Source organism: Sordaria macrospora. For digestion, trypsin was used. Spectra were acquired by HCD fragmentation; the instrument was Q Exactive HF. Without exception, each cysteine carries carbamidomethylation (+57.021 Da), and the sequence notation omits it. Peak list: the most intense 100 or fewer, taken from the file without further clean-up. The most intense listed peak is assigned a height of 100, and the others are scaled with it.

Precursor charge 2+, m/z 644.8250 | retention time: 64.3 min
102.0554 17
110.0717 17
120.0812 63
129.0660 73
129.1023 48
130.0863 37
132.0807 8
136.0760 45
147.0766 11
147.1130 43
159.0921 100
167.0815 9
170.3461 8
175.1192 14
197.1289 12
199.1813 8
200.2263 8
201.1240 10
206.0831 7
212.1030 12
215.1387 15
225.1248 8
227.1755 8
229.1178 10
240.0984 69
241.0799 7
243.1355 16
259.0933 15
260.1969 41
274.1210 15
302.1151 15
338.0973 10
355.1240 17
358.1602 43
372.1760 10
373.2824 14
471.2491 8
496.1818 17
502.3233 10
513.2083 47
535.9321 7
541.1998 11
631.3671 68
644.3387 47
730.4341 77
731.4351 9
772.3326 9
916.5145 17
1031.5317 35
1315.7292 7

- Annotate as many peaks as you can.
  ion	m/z
y1 +K	147.1130
y2 +L	260.1969
y3 +I	373.2824
y4 +E	502.3233
y5 +E	631.3671
y6 +V	730.4341
y7 +W	916.5145
y8 +D	1031.5317
y1-H2O	129.1023
y1-NH3	130.0863
b2-H2O	240.0984
b2-NH3	241.0799
b3-H2O	355.1240
b4-H2O	541.1998
a1	102.0554
int(IL-CO)	199.1813
int(VE-CO)	201.1240
int(EI-CO)	215.1387
int(EI-H2O)	225.1248
int(IL)	227.1755
int(VE)	229.1178
int(EI)	243.1355
int(EE)	259.0933
int(DW-CO)	274.1210
int(DW)	302.1151
int(VEE)	358.1602
int(EEI)	372.1760
Imm-W	159.0921
y6 iso1	731.4351

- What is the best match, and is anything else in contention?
  EQDWVEEILK (confidence 0.99)

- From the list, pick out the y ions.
  y1, y2, y3, y4, y5, y6, y7 and y8.